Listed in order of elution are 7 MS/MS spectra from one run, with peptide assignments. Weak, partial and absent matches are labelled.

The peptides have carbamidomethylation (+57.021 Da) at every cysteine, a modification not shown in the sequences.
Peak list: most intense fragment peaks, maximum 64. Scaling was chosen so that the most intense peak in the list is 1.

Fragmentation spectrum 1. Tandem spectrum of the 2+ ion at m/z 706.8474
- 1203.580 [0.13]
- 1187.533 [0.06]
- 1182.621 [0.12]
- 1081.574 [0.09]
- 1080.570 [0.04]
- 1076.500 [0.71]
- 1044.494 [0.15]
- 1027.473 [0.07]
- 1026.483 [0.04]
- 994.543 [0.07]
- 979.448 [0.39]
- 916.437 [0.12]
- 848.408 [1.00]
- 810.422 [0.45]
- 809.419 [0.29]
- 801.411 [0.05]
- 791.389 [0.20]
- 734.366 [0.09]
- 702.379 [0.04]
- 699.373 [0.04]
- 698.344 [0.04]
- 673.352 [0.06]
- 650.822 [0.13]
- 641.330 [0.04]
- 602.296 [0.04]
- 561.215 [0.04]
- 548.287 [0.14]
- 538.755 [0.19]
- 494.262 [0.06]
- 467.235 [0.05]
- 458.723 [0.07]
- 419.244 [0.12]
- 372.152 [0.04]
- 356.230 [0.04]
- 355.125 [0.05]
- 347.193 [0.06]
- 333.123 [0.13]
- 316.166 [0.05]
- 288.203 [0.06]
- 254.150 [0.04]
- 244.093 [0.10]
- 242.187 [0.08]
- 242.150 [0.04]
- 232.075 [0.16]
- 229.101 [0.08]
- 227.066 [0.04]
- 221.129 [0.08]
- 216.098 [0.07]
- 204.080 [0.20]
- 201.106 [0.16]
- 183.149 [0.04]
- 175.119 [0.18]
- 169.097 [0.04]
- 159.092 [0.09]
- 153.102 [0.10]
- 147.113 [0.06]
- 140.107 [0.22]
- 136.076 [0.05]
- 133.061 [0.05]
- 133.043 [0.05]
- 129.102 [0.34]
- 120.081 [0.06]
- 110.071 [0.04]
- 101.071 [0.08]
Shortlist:
#1 CATSK(+56.03)PAFFAEK (0.40)
Precursor neutral mass: 1411.680 Da
Peaks accounted for: 120.081 -> imm(F), 129.102 -> y1-H2O, 133.043 -> a1, 147.113 -> y1, 204.080 -> a2, 232.075 -> b2, 333.123 -> b3, 347.193 -> y3, 494.262 -> y4, 641.330 -> y5, 809.419 -> y7, 1080.570 -> y9

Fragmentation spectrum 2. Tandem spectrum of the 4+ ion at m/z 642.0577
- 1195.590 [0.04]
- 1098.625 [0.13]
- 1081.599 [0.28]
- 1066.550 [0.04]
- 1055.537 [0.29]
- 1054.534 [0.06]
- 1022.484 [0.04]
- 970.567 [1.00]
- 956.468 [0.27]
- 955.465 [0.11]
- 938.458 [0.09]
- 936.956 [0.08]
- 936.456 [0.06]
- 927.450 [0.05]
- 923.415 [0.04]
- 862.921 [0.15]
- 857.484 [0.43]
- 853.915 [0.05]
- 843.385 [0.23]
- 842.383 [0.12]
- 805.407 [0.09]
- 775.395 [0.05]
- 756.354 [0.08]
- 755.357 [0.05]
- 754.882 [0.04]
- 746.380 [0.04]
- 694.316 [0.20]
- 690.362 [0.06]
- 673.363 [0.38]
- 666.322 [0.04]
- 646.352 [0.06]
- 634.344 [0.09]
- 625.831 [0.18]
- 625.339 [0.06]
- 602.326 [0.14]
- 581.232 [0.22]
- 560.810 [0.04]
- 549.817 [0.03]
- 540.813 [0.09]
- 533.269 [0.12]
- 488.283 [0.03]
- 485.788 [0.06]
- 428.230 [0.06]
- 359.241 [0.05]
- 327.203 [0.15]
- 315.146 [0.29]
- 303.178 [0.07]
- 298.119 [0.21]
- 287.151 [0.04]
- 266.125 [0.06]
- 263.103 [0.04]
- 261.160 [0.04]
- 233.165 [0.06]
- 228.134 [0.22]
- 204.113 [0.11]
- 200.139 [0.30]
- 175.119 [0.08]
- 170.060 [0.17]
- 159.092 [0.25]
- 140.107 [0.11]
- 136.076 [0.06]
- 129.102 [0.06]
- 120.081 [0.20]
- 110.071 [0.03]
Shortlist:
#1 HQEGEIFDTEK(+56.03)EKYEITEQR (0.85)
PTMs: propionylation on K11; Monoisotopic mass: 2564.2031 Da; Error: -0.5 ppm; Matched intensity: 23%; Precursor neutral mass: 2564.202 Da
Peaks accounted for: 110.071 -> imm(H), 120.081 -> imm(F), 136.076 -> imm(Y), 175.119 -> y1, 266.125 -> b2, 303.178 -> y2, 533.269 -> y4, 581.232 -> b5, 646.352 -> y5, 666.322 -> a6, 690.362 -> y10^2+, 694.316 -> b6, 754.882 -> y11^2+, 775.395 -> y6, 805.407 -> y12^2+, 853.915 -> y13-H2O^2+, 862.921 -> y13^2+, 927.450 -> y14-H2O^2+, 936.456 -> y14^2+, 936.956 -> y14^2+ isotope, 938.458 -> y7, 1066.550 -> y8, 1195.590 -> y9

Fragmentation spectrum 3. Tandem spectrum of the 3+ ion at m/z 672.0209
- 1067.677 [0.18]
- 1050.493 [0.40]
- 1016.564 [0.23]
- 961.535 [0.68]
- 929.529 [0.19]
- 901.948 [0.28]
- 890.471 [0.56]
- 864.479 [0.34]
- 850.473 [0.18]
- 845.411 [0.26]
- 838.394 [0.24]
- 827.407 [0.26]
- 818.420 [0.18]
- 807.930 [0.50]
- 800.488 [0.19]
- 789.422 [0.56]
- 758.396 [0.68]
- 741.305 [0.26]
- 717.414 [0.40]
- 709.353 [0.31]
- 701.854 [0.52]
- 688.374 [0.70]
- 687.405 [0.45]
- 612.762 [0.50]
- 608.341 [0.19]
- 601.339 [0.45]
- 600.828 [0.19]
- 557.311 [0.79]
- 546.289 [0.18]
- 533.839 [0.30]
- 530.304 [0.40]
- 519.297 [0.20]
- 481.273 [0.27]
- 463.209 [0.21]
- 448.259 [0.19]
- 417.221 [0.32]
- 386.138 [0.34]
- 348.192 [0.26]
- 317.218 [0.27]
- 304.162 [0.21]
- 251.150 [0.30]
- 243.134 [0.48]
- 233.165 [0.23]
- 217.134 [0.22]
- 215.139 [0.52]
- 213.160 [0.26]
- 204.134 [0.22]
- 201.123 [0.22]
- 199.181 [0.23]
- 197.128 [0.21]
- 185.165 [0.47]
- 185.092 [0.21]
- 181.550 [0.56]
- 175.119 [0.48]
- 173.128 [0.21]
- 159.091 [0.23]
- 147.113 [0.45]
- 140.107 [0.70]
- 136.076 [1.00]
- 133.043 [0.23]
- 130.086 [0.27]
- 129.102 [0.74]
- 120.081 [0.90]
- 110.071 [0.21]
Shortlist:
#1 ELLYK(+56.03)FICTTSAIQNR as its M+1 isotope (0.90)
PTMs: propionylation on K5; Monoisotopic mass: 2012.0401 Da; Matched intensity: 32%; Precursor neutral mass: 2013.041 Da (M+1 peak)
Peaks accounted for: 120.081 -> imm(F), 133.043 -> imm(C(cam)), 136.076 -> imm(Y), 175.119 -> y1, 215.139 -> a2, 243.134 -> b2, 417.221 -> y3, 530.304 -> y4, 601.339 -> y5, 608.341 -> int LYK(+56.03)F, 688.374 -> y6, 789.422 -> y7, 850.473 -> b6, 890.471 -> y8, 1050.493 -> y9

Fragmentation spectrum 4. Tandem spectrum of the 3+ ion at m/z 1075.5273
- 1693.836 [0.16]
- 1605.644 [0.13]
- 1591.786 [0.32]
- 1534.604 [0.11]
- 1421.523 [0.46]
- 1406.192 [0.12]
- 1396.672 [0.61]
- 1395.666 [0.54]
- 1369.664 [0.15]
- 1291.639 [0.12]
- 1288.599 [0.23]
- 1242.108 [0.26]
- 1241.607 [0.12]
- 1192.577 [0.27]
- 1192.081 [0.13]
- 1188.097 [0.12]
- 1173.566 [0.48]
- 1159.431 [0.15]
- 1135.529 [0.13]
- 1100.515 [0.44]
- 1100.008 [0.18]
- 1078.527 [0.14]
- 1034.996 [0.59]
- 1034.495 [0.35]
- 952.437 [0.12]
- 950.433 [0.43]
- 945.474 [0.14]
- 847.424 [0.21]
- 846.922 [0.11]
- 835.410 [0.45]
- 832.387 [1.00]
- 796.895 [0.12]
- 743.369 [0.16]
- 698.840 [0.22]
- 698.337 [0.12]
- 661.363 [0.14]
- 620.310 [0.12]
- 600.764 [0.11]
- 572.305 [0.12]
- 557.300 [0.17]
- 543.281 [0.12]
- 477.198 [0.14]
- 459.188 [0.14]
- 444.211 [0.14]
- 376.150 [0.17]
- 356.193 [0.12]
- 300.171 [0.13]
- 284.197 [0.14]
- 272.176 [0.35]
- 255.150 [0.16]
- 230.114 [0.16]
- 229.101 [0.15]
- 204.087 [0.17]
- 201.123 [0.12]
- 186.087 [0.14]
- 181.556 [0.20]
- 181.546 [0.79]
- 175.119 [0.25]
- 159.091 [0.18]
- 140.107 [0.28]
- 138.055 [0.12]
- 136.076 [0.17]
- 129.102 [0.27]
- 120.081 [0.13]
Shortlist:
#1 WLDTQVVLAMPYDTPVPGYKN(+0.98)NTVNTMR (0.98)
PTMs: deamidation on N21; Monoisotopic mass: 3223.5682 Da; Error: -2.5 ppm; Matched intensity: 48%; Precursor neutral mass: 3223.560 Da
Peaks accounted for: 136.076 -> imm(Y), 159.091 -> imm(W), 175.119 -> y1, 272.176 -> a2, 284.197 -> int VLA, 300.171 -> b2, 376.150 -> int PYD, 444.211 -> int DTQV, 477.198 -> int PYDT, 620.310 -> y5, 698.337 -> y12^2+, 743.369 -> b6, 835.410 -> y7, 846.922 -> y15^2+, 847.424 -> y15^2+ isotope, 950.433 -> y8, 1034.495 -> y18^2+, 1034.996 -> y18^2+ isotope, 1078.527 -> y9, 1100.008 -> y19^2+, 1100.515 -> y19^2+ isotope, 1135.529 -> y20^2+, 1192.081 -> y21^2+, 1192.577 -> y21^2+ isotope, 1241.607 -> y10, 1395.666 -> y12, 1396.672 -> y25-H2O^2+, 1591.786 -> y14

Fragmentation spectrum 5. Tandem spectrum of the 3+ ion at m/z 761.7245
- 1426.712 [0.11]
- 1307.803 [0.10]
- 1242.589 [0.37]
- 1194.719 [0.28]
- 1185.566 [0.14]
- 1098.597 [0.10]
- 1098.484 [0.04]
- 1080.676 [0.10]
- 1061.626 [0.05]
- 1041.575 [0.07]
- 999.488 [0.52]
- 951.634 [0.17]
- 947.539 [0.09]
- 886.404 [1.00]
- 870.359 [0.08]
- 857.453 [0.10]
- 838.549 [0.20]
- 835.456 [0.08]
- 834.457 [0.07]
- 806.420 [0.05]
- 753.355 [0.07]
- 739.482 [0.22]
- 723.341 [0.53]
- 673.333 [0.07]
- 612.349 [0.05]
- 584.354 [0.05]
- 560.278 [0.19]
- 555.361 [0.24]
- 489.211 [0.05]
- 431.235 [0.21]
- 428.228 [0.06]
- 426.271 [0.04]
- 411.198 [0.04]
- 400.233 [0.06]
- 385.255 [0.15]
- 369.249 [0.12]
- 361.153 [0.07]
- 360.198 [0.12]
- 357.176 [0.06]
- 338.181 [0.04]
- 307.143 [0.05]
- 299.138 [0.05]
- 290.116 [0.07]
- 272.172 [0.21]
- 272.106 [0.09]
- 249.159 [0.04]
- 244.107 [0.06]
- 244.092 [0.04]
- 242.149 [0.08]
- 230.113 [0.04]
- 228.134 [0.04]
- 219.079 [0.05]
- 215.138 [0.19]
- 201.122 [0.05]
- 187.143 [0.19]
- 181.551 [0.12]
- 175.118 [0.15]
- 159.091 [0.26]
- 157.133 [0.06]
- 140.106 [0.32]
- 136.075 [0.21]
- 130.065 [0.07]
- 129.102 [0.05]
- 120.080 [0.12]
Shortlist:
#1 MSAAQALK(+56.03)K(+56.03)GWLYYEAGQR (0.90)
PTMs: propionylation on K8 and propionylation on K9; Monoisotopic mass: 2282.1518 Da; Error: -0.0 ppm; Matched intensity: 56%; Precursor neutral mass: 2282.152 Da
Peaks accounted for: 136.075 -> imm(Y), 159.091 -> imm(W), 175.118 -> y1, 219.079 -> b2, 230.113 -> int SAA, 242.149 -> int K(+56.03)G, 244.107 -> int GW, 272.106 -> b3-H2O, 290.116 -> b3, 360.198 -> y3, 361.153 -> b4, 369.249 -> int K(+56.03)K(+56.03), 426.271 -> int K(+56.03)K(+56.03)G, 428.228 -> int K(+56.03)GW, 431.235 -> y4, 489.211 -> b5, 560.278 -> y5, 612.349 -> int K(+56.03)K(+56.03)GW, 673.333 -> b7, 723.341 -> y6, 857.453 -> b8, 886.404 -> y7, 999.488 -> y8, 1041.575 -> b9, 1098.597 -> b10, 1185.566 -> y9, 1242.589 -> y10, 1426.712 -> y11

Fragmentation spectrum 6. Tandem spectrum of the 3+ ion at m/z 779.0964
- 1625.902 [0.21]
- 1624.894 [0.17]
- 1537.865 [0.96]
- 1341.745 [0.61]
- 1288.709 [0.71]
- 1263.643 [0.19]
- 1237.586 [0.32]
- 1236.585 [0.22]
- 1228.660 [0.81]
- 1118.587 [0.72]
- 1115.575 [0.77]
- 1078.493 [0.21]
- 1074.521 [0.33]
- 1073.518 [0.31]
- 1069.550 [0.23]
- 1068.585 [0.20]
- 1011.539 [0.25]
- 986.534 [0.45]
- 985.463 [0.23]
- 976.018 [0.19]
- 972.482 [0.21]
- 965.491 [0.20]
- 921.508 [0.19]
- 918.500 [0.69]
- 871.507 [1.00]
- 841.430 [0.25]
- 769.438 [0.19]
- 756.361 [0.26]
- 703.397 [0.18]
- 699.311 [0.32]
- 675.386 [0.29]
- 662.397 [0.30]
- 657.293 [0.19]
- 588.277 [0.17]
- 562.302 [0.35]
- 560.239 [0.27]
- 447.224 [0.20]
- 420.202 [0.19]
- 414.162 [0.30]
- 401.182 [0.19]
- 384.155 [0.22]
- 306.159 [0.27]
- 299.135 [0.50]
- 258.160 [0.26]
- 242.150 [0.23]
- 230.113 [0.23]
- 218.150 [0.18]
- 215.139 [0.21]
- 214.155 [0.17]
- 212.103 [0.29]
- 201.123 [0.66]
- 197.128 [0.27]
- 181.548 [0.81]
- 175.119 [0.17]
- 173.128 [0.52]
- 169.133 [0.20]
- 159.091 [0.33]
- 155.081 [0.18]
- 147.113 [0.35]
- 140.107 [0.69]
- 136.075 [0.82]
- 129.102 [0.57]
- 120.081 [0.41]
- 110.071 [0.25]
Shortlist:
#1 TVITEEFKVPDK(+56.03)MVGFIIGR (0.35)
Precursor neutral mass: 2334.267 Da
Peaks accounted for: 120.081 -> imm(F), 173.128 -> a2, 175.119 -> y1, 201.123 -> b2, 662.397 -> y6, 1011.539 -> y17^2+, 1288.709 -> y11

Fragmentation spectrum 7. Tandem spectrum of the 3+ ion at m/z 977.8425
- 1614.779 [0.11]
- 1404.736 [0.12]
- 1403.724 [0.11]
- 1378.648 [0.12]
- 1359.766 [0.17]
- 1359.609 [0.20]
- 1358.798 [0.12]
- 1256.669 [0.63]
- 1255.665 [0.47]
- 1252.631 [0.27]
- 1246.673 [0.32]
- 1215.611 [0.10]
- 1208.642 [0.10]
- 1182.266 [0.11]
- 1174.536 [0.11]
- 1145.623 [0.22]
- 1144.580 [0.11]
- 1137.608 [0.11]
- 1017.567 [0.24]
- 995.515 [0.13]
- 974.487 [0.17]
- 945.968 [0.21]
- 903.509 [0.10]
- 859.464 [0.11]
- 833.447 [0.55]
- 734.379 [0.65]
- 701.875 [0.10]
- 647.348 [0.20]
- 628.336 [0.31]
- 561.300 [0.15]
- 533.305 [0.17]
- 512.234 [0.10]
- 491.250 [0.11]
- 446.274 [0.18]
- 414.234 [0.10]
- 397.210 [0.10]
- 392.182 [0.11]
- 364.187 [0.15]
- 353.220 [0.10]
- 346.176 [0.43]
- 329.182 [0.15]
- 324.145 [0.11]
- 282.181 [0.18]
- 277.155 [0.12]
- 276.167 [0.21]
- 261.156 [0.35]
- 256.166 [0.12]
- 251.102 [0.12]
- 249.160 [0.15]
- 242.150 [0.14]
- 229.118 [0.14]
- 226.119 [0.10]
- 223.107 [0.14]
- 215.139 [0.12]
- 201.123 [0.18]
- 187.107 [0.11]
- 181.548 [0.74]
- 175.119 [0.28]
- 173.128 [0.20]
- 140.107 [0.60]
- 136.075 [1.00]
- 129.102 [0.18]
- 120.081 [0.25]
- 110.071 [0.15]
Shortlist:
#1 LGGTIDDCELVEGLVLTQK(+56.03)VSNSGITR as its M+1 isotope (0.90)
PTMs: propionylation on K19; Monoisotopic mass: 2929.5067 Da; Matched intensity: 26%; Precursor neutral mass: 2930.506 Da (M+1 peak)
Peaks accounted for: 175.119 -> y1, 276.167 -> y2, 329.182 -> b4, 414.234 -> int TQK(+56.03), 446.274 -> y4, 533.305 -> y5, 647.348 -> y6, 734.379 -> y7, 833.447 -> y8, 1017.567 -> y9, 1145.623 -> y10, 1246.673 -> y11, 1359.609 -> b13, 1359.766 -> y12

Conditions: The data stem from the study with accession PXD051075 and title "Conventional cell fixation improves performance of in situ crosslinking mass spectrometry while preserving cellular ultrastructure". Organisms in this study: Escherichia coli and Homo sapiens. Conditions of this sample: strain: A549; material: cells; treatment: no fixation; dose: 1 mM labeling reagent; time: 30 min labeling; medium: Ham's F-12K with 10% FBS. Digestion enzyme: trypsin. Run on Orbitrap Eclipse, fragmented with HCD.